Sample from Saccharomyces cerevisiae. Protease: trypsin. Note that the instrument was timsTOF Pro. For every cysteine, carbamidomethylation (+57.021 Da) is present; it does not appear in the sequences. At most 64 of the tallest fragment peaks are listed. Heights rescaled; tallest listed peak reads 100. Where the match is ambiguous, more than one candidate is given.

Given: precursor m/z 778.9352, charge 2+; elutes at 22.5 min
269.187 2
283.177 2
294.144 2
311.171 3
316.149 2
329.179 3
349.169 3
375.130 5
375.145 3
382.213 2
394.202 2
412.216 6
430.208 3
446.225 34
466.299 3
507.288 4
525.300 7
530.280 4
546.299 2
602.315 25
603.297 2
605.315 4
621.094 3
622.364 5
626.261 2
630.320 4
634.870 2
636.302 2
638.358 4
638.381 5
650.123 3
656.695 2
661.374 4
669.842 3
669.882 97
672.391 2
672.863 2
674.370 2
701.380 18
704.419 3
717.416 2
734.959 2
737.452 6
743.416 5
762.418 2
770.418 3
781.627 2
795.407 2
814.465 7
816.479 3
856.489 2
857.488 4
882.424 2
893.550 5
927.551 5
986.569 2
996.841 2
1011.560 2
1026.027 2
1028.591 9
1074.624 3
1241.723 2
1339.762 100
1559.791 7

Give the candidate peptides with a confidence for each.
AFPNVTLIVGVPSDK (confidence 99%)

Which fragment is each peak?
y13^2+ (669.88) | y4 (446.23) | y6 (602.32) | y7 (701.38) | y10 (1028.59) | y8 (814.47) | int(PNVTL) (525.30) | int(PNVT) (412.22) | b7 (743.42) | y9 (927.55) | b6 (630.32) | y13-NH3^2+ (661.37) | parent-NH3^2+ (770.42) | int(PNV) (311.17) | b4 (430.21) | y3 (349.17) | b8 (856.49) | y12 (1241.72) | y10-NH3 (1011.56)

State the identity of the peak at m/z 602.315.
The m/z 602.315 peak is y6, meaning the last 6 residues (GVPSDK), charge 1+.

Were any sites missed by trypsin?
None were missed.

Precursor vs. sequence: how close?
Computed m/z 778.9378, giving -3.3 ppm error.

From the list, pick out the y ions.
y3, y4, y6, y7, y8, y9, y10, y12 and y13.